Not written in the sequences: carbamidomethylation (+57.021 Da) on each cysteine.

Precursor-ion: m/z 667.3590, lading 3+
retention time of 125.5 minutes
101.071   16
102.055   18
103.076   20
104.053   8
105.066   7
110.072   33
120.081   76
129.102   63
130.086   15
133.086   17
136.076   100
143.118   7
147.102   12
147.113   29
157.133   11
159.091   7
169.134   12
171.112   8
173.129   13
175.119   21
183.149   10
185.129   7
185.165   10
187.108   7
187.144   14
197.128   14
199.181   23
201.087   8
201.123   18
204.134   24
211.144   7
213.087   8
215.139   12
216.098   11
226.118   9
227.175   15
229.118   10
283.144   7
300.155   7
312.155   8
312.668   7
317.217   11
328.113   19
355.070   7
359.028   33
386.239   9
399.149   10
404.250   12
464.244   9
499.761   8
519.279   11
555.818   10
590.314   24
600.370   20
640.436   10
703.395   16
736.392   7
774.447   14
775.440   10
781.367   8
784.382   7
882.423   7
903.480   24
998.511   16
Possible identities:
1. TLKGTVPDDAVEALADSLGK [0.99]
Modified residues: none; Error: +3.9 ppm; Explained intensity: 39%; Bond coverage: 12 of 19; Species: Homo sapiens; Residues whose order the peaks leave open: T1-L2, K3-V6, P7-D9, E12-A13
Peak annotations: 147.113 is y1, 204.134 is y2, 317.217 is y3, 404.250 is y4, 519.279 is y5, 590.314 is y6, 703.395 is y7, 903.480 is y9, 215.139 is b2, 600.370 is b6, 464.244 is b9++, 998.511 is b10, 499.761 is b10++, 129.102 is y1-H2O, 130.086 is y1-NH3, 187.108 is y2-NH3, 386.239 is y4-H2O, 197.128 is b2-H2O, 187.144 is a2, 300.155 is AVE internal, 312.155 is VPD internal, 328.113 is PDD internal, 399.149 is PDDA internal, 102.055 is imm E

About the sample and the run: Source species: Homo sapiens. Experimental condition: strain: primary erythroid progenitor (CFU-E) cells; material: whole cell lysate; clinical group: healthy donor; treatment: unstimulated, growth factor deprived; method: label-free LC-MS/MS, Q Exactive. Tandem mass spectra were obtained by HCD.